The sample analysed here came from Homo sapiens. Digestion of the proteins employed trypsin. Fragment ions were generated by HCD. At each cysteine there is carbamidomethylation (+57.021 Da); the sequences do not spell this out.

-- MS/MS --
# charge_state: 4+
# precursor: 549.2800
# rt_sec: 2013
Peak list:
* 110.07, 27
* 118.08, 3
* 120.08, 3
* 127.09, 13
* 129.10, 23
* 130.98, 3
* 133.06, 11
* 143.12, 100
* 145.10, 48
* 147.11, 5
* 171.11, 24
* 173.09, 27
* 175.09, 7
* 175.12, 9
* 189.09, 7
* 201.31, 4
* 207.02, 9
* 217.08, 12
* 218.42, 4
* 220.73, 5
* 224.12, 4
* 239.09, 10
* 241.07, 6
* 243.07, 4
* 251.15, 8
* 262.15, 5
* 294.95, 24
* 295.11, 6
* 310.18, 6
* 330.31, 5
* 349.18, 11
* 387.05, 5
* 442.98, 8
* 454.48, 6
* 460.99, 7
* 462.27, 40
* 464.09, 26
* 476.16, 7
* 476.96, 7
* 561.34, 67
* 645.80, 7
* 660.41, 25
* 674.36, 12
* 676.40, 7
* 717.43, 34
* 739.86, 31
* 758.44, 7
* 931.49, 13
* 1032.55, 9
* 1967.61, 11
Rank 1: TALRPHATDDFN[+0.9840]HGVVLSSR - fairly high
Mods: deamidation on N12
Monoisotopic mass: 2193.0927 Da
Precursor mass error: -0.8 ppm
Protein match: Neuralized-like protein 4 (NEURL4, Q96JN8)
Residues: 539-558
Stretches of unproven order: T1-A2, L3-H6, A7-H13
Assignments:
mz,ion
175.12,y1
262.15,y2
349.18,y3
462.27,y4
561.34,y5
660.41,y6
717.43,y7
173.09,b2
676.40,b6
145.10,a2
110.07,immonium H
120.08,immonium F